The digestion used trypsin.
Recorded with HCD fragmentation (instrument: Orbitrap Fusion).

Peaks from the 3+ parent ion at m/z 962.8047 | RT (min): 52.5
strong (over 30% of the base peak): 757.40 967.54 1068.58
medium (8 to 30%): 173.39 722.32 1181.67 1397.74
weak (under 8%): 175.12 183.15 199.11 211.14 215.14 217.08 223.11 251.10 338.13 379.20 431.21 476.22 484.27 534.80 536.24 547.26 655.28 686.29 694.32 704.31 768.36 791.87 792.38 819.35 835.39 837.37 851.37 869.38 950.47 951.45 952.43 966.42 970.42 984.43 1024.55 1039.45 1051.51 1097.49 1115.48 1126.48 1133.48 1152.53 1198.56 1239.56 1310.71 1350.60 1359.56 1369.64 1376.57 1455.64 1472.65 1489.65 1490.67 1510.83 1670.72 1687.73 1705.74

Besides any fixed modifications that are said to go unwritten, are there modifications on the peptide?
Yes. Modification entry: deamidation on Q14.

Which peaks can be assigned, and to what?
y1 = 175.12, y3 = 476.22, y4 = 547.26, y6 = 757.40, y6(2+) = 379.20, y8 = 967.54, y8(2+) = 484.27, y9 = 1068.58, y9(2+) = 534.80, y10 = 1181.67, y11 = 1310.71, y12 = 1397.74, y13 = 1510.83, b2 = 251.10, b3 = 338.13, b5 = 536.24, b6 = 722.32, b7 = 869.38, b8 = 970.42, b9 = 1133.48, b11 = 1376.57, b12 = 1489.65, b14 = 1705.74, y16-17(2+) = 950.47, b6-18 = 704.31, b7-18 = 851.37, b8-18 = 952.43, b9-18 = 1115.48, b11-17 = 1359.56, b12-17 = 1472.65, b14-18 = 1687.73, a2 = 223.11, a6 = 694.32, internal-PL-28 = 183.15, internal-PT = 199.11, internal-PL = 211.14, internal-IT = 215.14, internal-SQ(deam) = 217.08, internal-SQ(deam)IT = 431.21

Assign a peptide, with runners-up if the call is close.
SYSPTWFTYNELSQ(deam)ITPLPIAWDR
Reliability: 99%
Lower-ranked matches: none in contention

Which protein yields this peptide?
Periplasmic oligopeptide-binding protein (oppA, A0A0D8FXN5), residues 191 to 214.